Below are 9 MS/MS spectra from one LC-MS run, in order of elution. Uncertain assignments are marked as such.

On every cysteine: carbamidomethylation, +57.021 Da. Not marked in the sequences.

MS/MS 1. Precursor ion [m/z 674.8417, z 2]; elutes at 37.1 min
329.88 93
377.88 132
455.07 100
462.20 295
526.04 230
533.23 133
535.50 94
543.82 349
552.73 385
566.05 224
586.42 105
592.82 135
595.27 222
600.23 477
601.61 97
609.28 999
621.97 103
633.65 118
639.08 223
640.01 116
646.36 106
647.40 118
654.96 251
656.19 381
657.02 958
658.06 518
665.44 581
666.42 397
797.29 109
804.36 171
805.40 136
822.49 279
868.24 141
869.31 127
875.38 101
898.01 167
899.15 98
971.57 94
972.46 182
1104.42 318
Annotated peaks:
* 455.07 = b4-H2O
* 462.20 = y4
* 526.04 = b5-H2O
* 533.23 = y5
* 646.36 = y6
* 665.44 = p-H2O^2
* 797.29 = b8-H2O
* 804.36 = y8
* 868.24 = b9-H2O
* 875.38 = y9
Possible sequences:
- EQSQASALASIDK with an M+1 precursor [85%]
- another sequence or form [15%]
Modifications: none

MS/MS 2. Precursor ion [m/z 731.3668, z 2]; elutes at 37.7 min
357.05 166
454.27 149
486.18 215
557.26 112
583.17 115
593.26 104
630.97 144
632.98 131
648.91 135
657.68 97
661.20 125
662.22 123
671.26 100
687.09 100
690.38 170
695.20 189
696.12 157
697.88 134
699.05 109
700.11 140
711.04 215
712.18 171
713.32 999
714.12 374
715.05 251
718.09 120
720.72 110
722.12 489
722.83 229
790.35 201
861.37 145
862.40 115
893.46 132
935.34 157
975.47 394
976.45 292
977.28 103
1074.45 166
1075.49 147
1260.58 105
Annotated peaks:
* 486.18 = b5
* 583.17 = b6-NH3
* 630.97 = y12^2
* 661.20 = y6
* 671.26 = b7
* 722.12 = p-H2O^2
* 790.35 = y7
* 861.37 = y8
* 975.47 = y9
* 976.45 = y9 iso1
* 1074.45 = y10
* 1260.58 = y12
Possible sequences:
- SLGEVNAENDVVSK with an M+1 precursor [99%]
Modifications: none

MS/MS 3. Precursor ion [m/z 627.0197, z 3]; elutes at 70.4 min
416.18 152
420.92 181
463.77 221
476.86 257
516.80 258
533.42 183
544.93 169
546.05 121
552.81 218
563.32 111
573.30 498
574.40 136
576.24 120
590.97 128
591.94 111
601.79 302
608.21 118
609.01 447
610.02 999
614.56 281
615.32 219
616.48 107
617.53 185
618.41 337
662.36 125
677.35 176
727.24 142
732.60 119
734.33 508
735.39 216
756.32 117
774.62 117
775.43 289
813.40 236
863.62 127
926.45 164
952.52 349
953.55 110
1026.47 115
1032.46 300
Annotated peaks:
* 416.18 = y4
* 463.77 = b8^2
* 476.86 = y9^2
* 533.42 = y10^2
* 552.81 = b10-H2O^2
* 610.02 = b11-H2O^2
* 734.33 = y13^2
* 756.32 = y7
* 813.40 = b7
* 926.45 = b8
* 952.52 = y9
* 953.55 = y9 iso1
Possible sequences:
- VVLVECILPVNPEATPK with an M+1 precursor [80%]
- another sequence or form [20%]

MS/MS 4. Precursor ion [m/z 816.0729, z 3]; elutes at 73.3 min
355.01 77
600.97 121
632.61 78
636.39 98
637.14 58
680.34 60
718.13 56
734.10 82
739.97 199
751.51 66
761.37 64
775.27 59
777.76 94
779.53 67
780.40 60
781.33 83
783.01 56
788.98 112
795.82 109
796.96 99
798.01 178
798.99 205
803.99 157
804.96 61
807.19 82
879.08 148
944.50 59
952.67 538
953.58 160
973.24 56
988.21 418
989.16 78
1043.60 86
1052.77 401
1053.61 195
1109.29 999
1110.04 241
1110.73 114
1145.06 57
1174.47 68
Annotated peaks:
* 600.97 = y10^2
* 636.39 = y11^2
* 739.97 = y19^3
* 783.01 = y20^3
* 798.01 = b14-H2O^2
* 807.19 = b14^2
* 879.08 = y15^2
* 944.50 = y8-H2O
* 952.67 = y16^2
* 988.21 = y17^2
* 1043.60 = y18-H2O^2 or b9-H2O
* 1052.77 = y18^2
* 1109.29 = y19^2
* 1174.47 = b10
Possible sequences:
- VELEAFENEIATHETTIEELK with an M+1 precursor [90%]
Modifications: none

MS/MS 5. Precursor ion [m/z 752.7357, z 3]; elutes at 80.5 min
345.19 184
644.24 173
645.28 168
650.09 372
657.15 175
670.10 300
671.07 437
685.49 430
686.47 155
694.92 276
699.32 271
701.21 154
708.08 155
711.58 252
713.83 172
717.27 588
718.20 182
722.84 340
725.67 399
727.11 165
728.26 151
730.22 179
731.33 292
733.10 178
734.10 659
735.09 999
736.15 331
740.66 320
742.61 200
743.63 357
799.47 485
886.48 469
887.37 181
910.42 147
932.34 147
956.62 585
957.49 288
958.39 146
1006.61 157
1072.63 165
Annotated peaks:
* 345.19 = y3
* 650.09 = b13^2
* 685.49 = b14^2
* 694.92 = y13^2
* 730.22 = y14^2
* 799.47 = y7
* 886.48 = y8
* 887.37 = y8 iso1
* 1006.61 = b20^2
Possible sequences:
- LDILVNGAAGNFLASPEDLTPK with an M+1 precursor [90%]
Modifications: none

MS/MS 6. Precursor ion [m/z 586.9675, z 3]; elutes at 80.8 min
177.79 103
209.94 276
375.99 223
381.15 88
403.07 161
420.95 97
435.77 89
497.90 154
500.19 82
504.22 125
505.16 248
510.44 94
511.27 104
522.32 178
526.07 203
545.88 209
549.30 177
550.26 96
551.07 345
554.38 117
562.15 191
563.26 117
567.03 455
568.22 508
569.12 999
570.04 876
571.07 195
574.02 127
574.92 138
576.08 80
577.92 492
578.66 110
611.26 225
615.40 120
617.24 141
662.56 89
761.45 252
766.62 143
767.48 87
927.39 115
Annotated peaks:
* 497.90 = y9^2
* 504.22 = b5
* 505.16 = y4-NH3
* 522.32 = y4
* 545.88 = b11-H2O^2
* 617.24 = b6
* 761.45 = y7-NH3
Possible sequences:
- GIGFELFTDAGQYAIR with an M+1 precursor [70%]
- another sequence or form [30%]

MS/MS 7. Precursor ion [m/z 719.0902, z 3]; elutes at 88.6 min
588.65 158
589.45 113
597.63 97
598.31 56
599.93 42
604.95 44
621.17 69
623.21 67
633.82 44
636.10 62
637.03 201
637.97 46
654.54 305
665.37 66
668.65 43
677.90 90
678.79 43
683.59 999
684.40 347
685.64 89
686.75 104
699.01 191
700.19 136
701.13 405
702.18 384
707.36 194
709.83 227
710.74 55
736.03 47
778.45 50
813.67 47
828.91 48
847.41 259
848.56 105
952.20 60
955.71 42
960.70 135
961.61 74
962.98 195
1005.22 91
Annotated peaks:
* 654.54 = b15^2
* 736.03 = b16^2
* 847.41 = y7
* 848.56 = y7 iso1
* 960.70 = y8
* 961.61 = y8 iso1
Possible sequences:
- LVAGGLAGAIAQTAIYPIDLVK with an M+1 precursor [60%]
- another sequence or form [40%]

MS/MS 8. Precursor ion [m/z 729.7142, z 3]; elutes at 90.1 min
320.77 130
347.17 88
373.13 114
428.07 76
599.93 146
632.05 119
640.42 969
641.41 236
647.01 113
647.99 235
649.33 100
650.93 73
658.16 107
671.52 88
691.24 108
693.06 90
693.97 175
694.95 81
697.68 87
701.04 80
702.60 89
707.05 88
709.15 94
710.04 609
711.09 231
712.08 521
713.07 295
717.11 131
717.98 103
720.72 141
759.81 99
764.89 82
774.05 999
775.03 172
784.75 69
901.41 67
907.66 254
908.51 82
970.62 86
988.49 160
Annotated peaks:
* 320.77 = y6^2
* 373.13 = y3
* 599.93 = y11^2
* 632.05 = b11^2
* 640.42 = y6
* 641.41 = y6 iso1
* 649.33 = y12^2
* 764.89 = b14-H2O^2
* 774.05 = b14^2
* 784.75 = y15^2
* 907.66 = b17^2
* 988.49 = b9
Possible sequences:
- ELDLFASLVNCANVPGLPTR with an M+1 precursor [90%]
Modifications: only the fixed ones

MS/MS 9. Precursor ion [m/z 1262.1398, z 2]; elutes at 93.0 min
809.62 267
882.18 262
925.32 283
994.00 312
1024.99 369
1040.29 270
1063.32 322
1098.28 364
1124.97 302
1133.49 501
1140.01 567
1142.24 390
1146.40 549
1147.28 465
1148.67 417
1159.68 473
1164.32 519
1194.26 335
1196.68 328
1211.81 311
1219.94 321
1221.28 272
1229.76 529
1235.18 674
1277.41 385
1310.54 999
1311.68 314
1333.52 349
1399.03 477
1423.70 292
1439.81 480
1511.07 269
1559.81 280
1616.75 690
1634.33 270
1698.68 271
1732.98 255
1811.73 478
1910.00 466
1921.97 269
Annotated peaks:
* 809.62 = b8-H2O
* 1310.54 = y11
* 1311.68 = y11 iso1
* 1423.70 = y12
* 1910.00 = y17
Possible sequences:
- EGVITIVDGNTLYNELEVVEGMK with an M+1 precursor [60%]
- another sequence or form [40%]

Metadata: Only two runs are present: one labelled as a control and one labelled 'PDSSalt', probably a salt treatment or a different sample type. Digestion protease: trypsin. Peptide fragmentation: CID. Fragment tolerance: 0.5 m/z.